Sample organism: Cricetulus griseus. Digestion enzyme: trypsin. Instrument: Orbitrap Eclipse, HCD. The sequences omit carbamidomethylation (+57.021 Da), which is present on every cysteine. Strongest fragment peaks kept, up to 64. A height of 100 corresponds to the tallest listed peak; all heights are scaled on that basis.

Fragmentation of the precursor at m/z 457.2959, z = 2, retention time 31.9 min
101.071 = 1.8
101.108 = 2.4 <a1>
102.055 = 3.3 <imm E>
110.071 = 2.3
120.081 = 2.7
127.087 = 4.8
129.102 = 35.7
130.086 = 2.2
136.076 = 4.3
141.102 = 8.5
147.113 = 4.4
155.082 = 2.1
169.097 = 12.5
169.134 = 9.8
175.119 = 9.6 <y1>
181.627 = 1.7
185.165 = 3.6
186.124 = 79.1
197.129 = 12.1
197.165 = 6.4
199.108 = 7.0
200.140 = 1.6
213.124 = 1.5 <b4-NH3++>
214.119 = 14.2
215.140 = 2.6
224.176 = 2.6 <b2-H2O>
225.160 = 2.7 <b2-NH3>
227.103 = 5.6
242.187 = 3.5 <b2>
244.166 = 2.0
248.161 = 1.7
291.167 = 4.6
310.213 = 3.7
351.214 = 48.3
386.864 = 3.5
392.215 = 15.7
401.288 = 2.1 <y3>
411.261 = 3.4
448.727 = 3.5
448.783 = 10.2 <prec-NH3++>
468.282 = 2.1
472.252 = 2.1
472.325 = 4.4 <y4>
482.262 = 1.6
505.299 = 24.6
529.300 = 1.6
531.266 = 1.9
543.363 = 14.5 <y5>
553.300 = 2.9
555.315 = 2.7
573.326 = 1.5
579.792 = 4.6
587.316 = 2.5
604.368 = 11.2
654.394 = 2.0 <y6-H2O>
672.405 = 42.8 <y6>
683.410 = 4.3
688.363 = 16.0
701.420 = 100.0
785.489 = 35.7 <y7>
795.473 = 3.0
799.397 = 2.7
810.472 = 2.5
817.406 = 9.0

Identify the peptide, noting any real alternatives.
1. KLEAALIR: secure
Probable second peptide in the scan: NVPVITGSK, 2+, precursor 457.77. Ions: y1 147.113, b2 214.119, y3 291.167, y4 392.215, y5 505.299, y6 604.368, y7 701.420